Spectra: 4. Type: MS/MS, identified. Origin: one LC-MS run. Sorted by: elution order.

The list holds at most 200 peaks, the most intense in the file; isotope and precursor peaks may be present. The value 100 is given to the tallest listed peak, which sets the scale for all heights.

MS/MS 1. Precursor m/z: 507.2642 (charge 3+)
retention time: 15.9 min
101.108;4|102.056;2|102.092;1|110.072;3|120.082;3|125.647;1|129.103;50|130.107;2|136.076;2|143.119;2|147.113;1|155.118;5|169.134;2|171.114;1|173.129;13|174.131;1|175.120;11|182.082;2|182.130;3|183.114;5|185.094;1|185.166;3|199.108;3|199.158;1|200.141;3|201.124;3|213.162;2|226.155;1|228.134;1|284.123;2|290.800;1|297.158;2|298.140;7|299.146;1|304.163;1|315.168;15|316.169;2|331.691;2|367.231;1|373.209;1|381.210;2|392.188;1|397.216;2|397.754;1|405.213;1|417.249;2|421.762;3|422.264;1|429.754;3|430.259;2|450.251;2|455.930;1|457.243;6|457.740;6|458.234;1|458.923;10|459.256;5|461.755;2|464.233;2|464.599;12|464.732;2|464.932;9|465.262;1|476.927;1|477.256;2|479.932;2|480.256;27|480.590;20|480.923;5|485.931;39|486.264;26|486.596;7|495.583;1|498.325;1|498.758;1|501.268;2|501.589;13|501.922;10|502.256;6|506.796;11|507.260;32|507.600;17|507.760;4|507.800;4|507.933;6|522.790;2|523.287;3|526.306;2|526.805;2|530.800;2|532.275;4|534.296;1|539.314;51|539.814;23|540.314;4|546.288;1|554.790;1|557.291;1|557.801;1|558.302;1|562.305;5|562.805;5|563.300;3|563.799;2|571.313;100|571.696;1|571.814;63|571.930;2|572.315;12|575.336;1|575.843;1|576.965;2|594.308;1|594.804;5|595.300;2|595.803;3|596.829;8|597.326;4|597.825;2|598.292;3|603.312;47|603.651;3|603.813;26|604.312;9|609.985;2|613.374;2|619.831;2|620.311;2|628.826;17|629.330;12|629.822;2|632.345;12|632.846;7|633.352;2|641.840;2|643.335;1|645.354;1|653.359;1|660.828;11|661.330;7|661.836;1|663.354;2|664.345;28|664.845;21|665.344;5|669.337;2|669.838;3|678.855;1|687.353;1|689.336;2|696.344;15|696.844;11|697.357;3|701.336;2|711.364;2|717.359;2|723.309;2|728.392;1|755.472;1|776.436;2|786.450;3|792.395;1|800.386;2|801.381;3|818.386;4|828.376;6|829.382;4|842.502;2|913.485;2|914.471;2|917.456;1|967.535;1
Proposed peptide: KADPGELM[+15.9949]M[+15.9949]ALRR (confidence 0.99)
Modifications: oxidation on M8 and oxidation on M9
Precursor error: +4.0 ppm
Matched intensity: 52%
Bonds covered: 8 of 12
Protein: Quinone-modifying oxidoreductase subunit QmoC (SAMN02745219_03062, A0A1M6L5C9)
Residues the ladder does not order: G5-E6, M9-R12
Assignments:
* 571.31 = y10-CH4SO++
* 571.81 = y10-CH4SO++ isotope
* 603.31 = y10++
* 485.93 = precursor-CH4SO+++
* 664.35 = y12-CH4SO++
* 486.26 = precursor-CH4SO+++ isotope
* 603.81 = y10++ isotope
* 664.85 = y12-CH4SO++ isotope
* 628.83 = y11-CH4SO++
* 315.17 = b3
* 696.34 = y12++
* 501.59 = precursor-NH3+++
* 572.32 = y10-CH4SO++ 2nd isotope
* 629.33 = y11-CH4SO++ isotope
* 175.12 = y1
* 660.83 = y11++
* 696.84 = y12++ isotope
* 501.92 = precursor-NH3+++ isotope
* 604.31 = y10++ 2nd isotope
* 298.14 = b3-NH3
* 661.33 = y11++ isotope
* 486.60 = precursor-CH4SO+++ 2nd isotope
* 502.26 = precursor-NH3+++ 2nd isotope
* 183.11 = b2-NH3
* 665.34 = y12-CH4SO++ 2nd isotope
* 594.80 = y10-NH3++
* 101.11 = a1
* 598.29 = b6
* 429.75 = y7-CH4SO++
* 595.80 = y10-NH3++ 2nd isotope
* 200.14 = b2
* 523.29 = y9-CH4SO++ isotope
* 182.13 = b2-H2O
* 595.30 = y10-NH3++ isotope
* 297.16 = b3-H2O
* 284.12 = internal-ADP
* 711.36 = b7
* 501.27 = precursor-H2O+++
* 461.76 = y7++
* 522.79 = y9-CH4SO++
* 430.26 = y7-CH4SO++ isotope
* 331.69 = y5++
* 102.06 = immonium E
* 316.17 = b3 isotope
* 645.35 = y5-NH3
* 554.79 = y9++
* 792.40 = y6-NH3
* 594.31 = y10-H2O++
* 299.15 = b3-NH3 isotope
* 661.84 = y11++ 2nd isotope
* 373.21 = y6-CH4SO++
* 498.33 = y4-NH3
* 405.21 = y6++

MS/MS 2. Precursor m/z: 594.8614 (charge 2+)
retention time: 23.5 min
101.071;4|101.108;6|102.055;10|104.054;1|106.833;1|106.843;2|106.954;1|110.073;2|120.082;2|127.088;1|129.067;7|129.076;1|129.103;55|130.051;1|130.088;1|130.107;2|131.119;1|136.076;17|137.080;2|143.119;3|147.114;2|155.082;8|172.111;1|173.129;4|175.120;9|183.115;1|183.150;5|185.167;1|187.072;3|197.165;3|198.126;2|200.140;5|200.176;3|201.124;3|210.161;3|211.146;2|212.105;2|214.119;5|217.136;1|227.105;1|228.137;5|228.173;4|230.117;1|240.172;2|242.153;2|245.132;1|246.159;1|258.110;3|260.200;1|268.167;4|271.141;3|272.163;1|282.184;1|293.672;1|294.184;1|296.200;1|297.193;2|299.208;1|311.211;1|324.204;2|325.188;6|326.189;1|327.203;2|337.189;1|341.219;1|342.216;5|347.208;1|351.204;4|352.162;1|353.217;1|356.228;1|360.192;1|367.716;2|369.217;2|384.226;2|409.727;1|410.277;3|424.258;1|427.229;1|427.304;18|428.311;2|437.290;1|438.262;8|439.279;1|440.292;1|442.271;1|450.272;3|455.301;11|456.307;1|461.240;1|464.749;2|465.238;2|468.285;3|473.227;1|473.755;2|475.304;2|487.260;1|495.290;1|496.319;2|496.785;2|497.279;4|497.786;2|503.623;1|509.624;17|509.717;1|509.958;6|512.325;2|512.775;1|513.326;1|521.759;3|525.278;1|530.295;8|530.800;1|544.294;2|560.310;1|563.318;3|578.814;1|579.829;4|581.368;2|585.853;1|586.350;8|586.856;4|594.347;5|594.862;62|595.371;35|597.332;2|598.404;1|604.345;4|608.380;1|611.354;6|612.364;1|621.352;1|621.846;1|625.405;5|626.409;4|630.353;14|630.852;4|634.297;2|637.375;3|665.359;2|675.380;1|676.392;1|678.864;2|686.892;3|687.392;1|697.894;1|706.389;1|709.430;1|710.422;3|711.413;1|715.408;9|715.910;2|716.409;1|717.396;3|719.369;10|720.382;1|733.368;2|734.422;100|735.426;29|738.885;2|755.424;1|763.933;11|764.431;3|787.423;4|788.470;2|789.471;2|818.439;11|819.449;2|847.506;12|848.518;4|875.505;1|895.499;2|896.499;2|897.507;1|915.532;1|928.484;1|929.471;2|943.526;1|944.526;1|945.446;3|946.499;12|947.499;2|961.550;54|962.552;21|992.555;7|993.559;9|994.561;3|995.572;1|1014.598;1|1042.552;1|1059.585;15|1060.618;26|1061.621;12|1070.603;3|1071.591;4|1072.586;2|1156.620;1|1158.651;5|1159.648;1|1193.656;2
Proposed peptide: KVNIPSYLVR (confidence 0.99)
Modifications: none
Precursor error: +4.7 ppm
Matched intensity: 47%
Bonds covered: 7 of 9
Protein: Small ribosomal subunit protein uS4 (rpsD, A0A1M6GAD1)
Residues the ladder does not order: S6-L8
Assignments:
* 734.42 = y6
* 594.86 = precursor++
* 961.55 = y8
* 735.43 = y6 isotope
* 1060.62 = y9
* 962.55 = y8 isotope
* 427.30 = a4
* 136.08 = immonium Y
* 847.51 = y7
* 1061.62 = y9 isotope
* 455.30 = b4
* 175.12 = y1
* 586.35 = precursor-NH3++
* 325.19 = b3-NH3
* 101.11 = a1
* 342.22 = b3
* 200.14 = internal-NI-CO
* 228.14 = internal-NI
* 214.12 = internal-VN
* 228.17 = b2
* 268.17 = b5-NH3++
* 586.86 = precursor-NH3++ isotope
* 637.38 = y5
* 200.18 = a2
* 210.16 = b2-H2O
* 717.40 = y6-NH3
* 324.20 = b3-H2O
* 137.08 = immonium Y isotope
* 327.20 = internal-VNI
* 428.31 = a4 isotope
* 211.15 = b2-NH3
* 367.72 = y6++
* 944.53 = y8-NH3
* 456.31 = b4 isotope
* 585.85 = precursor-H2O++
* 461.24 = internal-IPSY
* 560.31 = internal-PSYLV
* 437.29 = b4-H2O
* 326.19 = b3-NH3 isotope
* 1014.60 = b9
* 424.26 = y7++
* 915.53 = b8
Likely interfering peptide: IKGVNIYPGQVDHVLK, charge 3, m/z 594.01; its peaks: y1 147.11, y2 260.20, b3 299.21, b5 512.33, y5 611.35, b6 625.41, y6 710.42, b7 788.47, y8 895.50, y9 992.56, b10 1070.60

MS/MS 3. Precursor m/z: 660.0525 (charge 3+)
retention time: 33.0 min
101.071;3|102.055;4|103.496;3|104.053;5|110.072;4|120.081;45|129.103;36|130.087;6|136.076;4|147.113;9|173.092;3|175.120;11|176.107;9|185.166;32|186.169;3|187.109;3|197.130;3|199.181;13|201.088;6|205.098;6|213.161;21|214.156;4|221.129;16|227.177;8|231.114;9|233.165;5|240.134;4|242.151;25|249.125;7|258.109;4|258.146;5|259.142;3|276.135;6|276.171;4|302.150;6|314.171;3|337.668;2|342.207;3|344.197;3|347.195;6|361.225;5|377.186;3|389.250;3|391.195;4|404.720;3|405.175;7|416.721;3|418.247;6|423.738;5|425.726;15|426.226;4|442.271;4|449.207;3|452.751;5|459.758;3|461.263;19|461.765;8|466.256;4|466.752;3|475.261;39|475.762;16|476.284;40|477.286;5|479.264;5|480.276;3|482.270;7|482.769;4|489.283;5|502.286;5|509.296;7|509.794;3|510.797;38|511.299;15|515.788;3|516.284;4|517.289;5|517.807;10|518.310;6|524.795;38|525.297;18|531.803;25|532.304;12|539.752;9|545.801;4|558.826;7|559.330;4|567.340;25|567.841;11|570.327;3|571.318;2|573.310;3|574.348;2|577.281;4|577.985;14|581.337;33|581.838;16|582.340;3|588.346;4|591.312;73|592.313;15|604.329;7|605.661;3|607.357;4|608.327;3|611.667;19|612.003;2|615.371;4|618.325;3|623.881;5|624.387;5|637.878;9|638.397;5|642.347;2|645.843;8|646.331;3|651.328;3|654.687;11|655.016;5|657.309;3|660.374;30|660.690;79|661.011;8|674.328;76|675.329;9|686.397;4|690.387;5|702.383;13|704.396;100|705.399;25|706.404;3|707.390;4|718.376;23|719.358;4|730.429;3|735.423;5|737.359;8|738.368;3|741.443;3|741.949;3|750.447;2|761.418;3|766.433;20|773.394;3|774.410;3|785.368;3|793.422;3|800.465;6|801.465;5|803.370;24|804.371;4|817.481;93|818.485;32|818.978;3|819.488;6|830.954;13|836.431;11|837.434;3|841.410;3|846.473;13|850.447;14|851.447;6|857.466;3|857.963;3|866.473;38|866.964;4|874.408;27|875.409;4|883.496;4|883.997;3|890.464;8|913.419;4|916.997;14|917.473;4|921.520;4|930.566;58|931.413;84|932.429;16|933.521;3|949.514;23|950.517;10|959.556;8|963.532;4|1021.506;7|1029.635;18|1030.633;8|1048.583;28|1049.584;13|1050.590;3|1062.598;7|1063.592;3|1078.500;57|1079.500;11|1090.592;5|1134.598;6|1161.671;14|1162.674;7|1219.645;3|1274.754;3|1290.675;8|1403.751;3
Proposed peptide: LVEHKQDVVILLDSITR (confidence 0.99)
Modifications: none
Precursor error: +4.9 ppm
Matched intensity: 41%
Bonds covered: 15 of 16
Protein: Transcription termination factor Rho (rho, A0A1M6KCL8)
Residues the ladder does not order: L1-V2
Assignments:
* 704.40 = y6
* 817.48 = y7
* 591.31 = y5
* 930.57 = y8
* 476.28 = y4
* 475.26 = b8++
* 524.80 = b9++
* 581.34 = b10++
* 185.17 = a2
* 818.49 = y7 isotope
* 1048.58 = b9
* 705.40 = y6 isotope
* 949.51 = b8
* 213.16 = b2
* 525.30 = b9++ isotope
* 1029.64 = y9
* 581.84 = b10++ isotope
* 475.76 = b8++ isotope
* 592.31 = y5 isotope
* 425.73 = b7++
* 1161.67 = b10
* 850.45 = b7
* 1049.58 = b9 isotope
* 199.18 = internal-IL-CO
* 175.12 = y1
* 950.52 = b8 isotope
* 637.88 = b11++
* 227.18 = internal-IL
* 1030.63 = y9 isotope
* 1162.67 = b10 isotope
* 851.45 = b7 isotope
* 819.49 = y7 2nd isotope
* 477.29 = y4 isotope
* 479.26 = b4
* 735.42 = b6
* 607.36 = b5
* 276.17 = y2
* 426.23 = b7++ isotope
* 921.52 = a8
* 516.28 = b9-NH3++
* 466.26 = b8-H2O++
* 240.13 = b4++
* 102.06 = immonium E
* 110.07 = immonium H
* 883.50 = y15++
* 686.40 = y12++
* 741.95 = y13-H2O++ isotope
* 466.75 = b8-NH3++
* 101.07 = immonium Q
* 342.21 = b3
* 259.14 = y2-NH3
* 741.44 = y13-H2O++
* 1274.75 = b11
* 1050.59 = b9 2nd isotope
* 884.00 = y15++ isotope
* 186.17 = a2 isotope
* 582.34 = b10++ 2nd isotope
* 706.40 = y6 2nd isotope
* 389.25 = y3
* 416.72 = b7-H2O++
* 314.17 = internal-DVV
* 515.79 = b9-H2O++
* 750.45 = y13++
Likely interfering peptide: FTAEKIAEMLKNSGIAEK, charge 3, m/z 660.69; its peaks: y1 147.11, b2 249.13, y3 347.20, b4 449.21, y6 604.33, b6 690.39, y7 718.38, b7 761.42, y8 846.47, b8 890.46, y9 959.56, b9 1021.51, y10 1090.59, b10 1134.60, y11 1219.65, y12 1290.68

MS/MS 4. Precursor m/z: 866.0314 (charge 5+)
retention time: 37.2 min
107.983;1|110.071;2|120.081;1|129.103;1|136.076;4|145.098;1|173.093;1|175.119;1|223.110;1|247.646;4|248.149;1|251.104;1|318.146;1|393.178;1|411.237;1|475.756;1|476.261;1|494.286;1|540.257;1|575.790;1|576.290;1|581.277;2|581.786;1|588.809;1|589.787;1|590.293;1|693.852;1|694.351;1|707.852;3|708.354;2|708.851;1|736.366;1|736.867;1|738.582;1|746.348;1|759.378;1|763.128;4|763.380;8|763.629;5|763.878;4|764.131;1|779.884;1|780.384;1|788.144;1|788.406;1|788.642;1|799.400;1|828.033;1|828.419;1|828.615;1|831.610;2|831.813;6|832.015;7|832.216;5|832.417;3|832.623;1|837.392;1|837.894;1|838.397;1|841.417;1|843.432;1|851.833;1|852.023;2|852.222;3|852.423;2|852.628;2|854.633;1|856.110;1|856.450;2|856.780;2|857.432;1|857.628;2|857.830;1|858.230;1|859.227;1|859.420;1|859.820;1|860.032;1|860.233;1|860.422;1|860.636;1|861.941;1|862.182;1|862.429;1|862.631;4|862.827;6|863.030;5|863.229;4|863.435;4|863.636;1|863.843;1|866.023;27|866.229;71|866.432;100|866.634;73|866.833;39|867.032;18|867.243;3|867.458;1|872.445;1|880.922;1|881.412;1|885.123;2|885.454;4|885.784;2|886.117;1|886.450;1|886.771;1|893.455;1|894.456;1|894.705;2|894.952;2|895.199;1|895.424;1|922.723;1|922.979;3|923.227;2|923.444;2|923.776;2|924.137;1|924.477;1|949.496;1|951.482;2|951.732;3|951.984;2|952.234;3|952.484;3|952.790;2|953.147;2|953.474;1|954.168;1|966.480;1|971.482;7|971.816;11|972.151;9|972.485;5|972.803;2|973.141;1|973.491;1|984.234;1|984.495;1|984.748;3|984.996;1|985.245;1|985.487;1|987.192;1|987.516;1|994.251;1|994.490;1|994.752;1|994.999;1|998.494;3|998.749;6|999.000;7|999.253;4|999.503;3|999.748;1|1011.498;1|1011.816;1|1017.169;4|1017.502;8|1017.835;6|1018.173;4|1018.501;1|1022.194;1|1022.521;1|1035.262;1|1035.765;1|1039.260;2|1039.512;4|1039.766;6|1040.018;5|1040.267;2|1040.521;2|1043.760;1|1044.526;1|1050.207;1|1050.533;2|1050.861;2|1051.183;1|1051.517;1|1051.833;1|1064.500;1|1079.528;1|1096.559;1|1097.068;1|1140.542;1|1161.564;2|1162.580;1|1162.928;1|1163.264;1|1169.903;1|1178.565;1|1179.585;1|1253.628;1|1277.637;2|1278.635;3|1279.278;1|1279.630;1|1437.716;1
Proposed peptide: ATYGMDIGRNVVHGSDSPASAGREINLFFSPEELVDYRR (confidence 0.90)
Modifications: none
Precursor error: +6.5 ppm
Matched intensity: 23%
Bonds covered: 17 of 38
Protein: Nucleoside diphosphate kinase (ndk, A0A1M6DXY8)
Residues the ladder does not order: A1-T2, Y3-G4, M5-N10, P18-E24, I25-F28, F29-S30, P31-E32, L34-D36, Y37-R38
Assignments:
* 971.82 = y26+++ isotope
* 972.15 = y26+++ 2nd isotope
* 1017.50 = y27+++ isotope
* 832.02 = y37^5 2nd isotope
* 971.48 = y26+++
* 1017.84 = y27+++ 2nd isotope
* 831.81 = y37^5 isotope
* 862.83 = precursor-NH3^5 isotope
* 832.22 = y37^5 3rd isotope
* 972.49 = y26+++ 3rd isotope
* 863.03 = precursor-NH3^5 2nd isotope
* 1017.17 = y27+++
* 863.23 = precursor-NH3^5 3rd isotope
* 862.63 = precursor-NH3^5
* 136.08 = immonium Y
* 1018.17 = y27+++ 3rd isotope
* 247.65 = y3++
* 885.45 = y23+++ isotope
* 1278.64 = b12 isotope
* 707.85 = b13++
* 1277.64 = b12
* 708.35 = b13++ isotope
* 885.78 = y23+++ 2nd isotope
* 110.07 = immonium H
* 581.28 = b11-NH3++
* 885.12 = y23+++
* 856.45 = y22+++ isotope
* 831.61 = y37^5
* 856.78 = y22+++ 2nd isotope
* 972.80 = b28+++
* 173.09 = b2
* 862.43 = precursor-H2O^5
* 145.10 = a2
* 120.08 = immonium F
* 589.79 = b11++
* 973.14 = b28+++ isotope
* 1178.57 = b11
* 175.12 = y1
* 837.39 = b16++
* 886.12 = y23+++ 3rd isotope
* 1279.63 = b12 2nd isotope
* 540.26 = b10++
* 318.15 = b3-H2O
* 837.89 = b16++ isotope
* 590.29 = b11++ isotope
* 856.11 = y22+++
* 248.15 = y3++ isotope
* 736.37 = b14++
* 779.88 = b15++
* 708.85 = b13++ 2nd isotope
* 411.24 = y6++
* 838.40 = b16++ 2nd isotope
* 494.29 = y3
* 475.76 = y7++
* 393.18 = b4
* 949.50 = y15++
* 588.81 = y9++
* 736.87 = b14++ isotope
* 780.38 = b15++ isotope
* 476.26 = y7++ isotope

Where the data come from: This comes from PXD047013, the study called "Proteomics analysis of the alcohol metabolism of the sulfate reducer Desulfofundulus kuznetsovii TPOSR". Sample source (organism): Desulfofundulus sp. TPOSR. Experimental condition: strain: TPOSR (DSM 110707); genome: GCF_011393055.1; material: cells; treatment: lactate (20 mM) as electron donor; time: mid-exponential phase. Protease: trypsin. Which instrument and fragmentation? Orbitrap Exploris 480 and HCD.